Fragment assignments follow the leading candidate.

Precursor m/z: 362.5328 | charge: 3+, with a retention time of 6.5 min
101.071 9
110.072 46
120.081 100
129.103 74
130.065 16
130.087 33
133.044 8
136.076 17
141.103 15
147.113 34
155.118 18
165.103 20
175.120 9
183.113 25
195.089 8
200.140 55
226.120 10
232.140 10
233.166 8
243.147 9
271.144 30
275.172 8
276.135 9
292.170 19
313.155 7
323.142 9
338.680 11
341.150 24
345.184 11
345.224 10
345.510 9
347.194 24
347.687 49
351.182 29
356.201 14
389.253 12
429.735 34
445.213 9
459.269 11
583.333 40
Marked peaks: 147.113 is y1, 389.253 is y3, 583.333 is y5, 292.170 is y5^2+, 356.201 is y6^2+, 429.735 is y7^2+, 129.103 is y1-18, 130.087 is y1-17, 347.687 is y6-17^2+, 200.140 is a2, 195.089 is int(GH), 243.147 is int(NK), 276.135 is int(FQ), 101.071 is imm(Q), 110.072 is imm(H), 120.081 is imm(F)
Likeliest peptide: NLFQGHNKK, probability 0.99
Mods: none
Elemental formula: C48H76N16O13
Calculated monoisotopic mass: 1084.5778 Da
Share of listed intensity explained: 61%
Backbone bonds with an ion: 5 of 8
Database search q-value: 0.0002
From protein: Uncharacterized protein (PF3D7_0608600, C6KST4)
Location: 206-214

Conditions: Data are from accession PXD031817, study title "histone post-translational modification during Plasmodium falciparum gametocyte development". The sample is from Plasmodium falciparum 3D7. The proteins had been digested by trypsin. Acquisition instrument: Q Exactive Plus.